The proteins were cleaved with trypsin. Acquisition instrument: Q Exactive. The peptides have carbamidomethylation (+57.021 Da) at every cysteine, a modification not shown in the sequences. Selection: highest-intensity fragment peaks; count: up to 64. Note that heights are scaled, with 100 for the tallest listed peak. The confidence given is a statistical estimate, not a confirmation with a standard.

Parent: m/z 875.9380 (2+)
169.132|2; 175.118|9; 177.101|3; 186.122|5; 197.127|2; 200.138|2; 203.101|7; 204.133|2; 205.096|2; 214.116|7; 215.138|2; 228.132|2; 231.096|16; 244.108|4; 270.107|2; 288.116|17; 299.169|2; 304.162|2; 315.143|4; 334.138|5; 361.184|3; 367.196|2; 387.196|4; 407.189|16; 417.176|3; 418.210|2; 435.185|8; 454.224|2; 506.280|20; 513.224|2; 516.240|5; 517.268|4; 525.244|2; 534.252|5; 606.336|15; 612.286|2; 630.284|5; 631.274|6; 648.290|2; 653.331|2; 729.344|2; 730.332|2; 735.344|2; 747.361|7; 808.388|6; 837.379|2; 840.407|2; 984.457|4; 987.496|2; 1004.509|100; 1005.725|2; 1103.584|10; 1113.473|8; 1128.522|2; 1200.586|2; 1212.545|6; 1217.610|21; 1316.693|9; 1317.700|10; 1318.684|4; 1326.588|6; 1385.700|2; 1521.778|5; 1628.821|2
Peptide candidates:
1) TEGFVNVPVSDNVAFR - very strong, 99%
Modified residues: none
Intensity explained: 75%
Backbone bonds with an ion: 9 of 15
Stretches of unproven order: T1-E2, P8-V9, S10-D11, N12-F15
Labelled peaks: {"169.132": "int VP-CO", "175.118": "y_1+", "177.101": "int GF-CO", "186.122": "int VN-CO", "197.127": "int VP", "203.101": "a_2+", "205.096": "int GF", "214.116": "int VN", "231.096": "b_2+", "270.107": "b_3-H2O+", "288.116": "b_3+", "304.162": "int GFV", "334.138": "int EGF", "361.184": "int FVN", "407.189": "a_4+", "417.176": "b_4-H2O+", "435.185": "b_4+", "513.224": "int PVSDN", "516.240": "b_5-H2O+", "534.252": "b_5+", "606.336": "y_5+", "630.284": "b_6-H2O+", "631.274": "b_6-NH3+", "648.290": "b_6+", "729.344": "b_7-H2O+", "730.332": "b_7-NH3+", "747.361": "b_7+", "808.388": "y_7+", "1004.509": "y_9+", "1103.584": "y_10+", "1128.522": "b_11-NH3+", "1200.586": "y_11-NH3+", "1217.610": "y_11+", "1316.693": "y_12+", "1317.700": "y_12+ iso1"}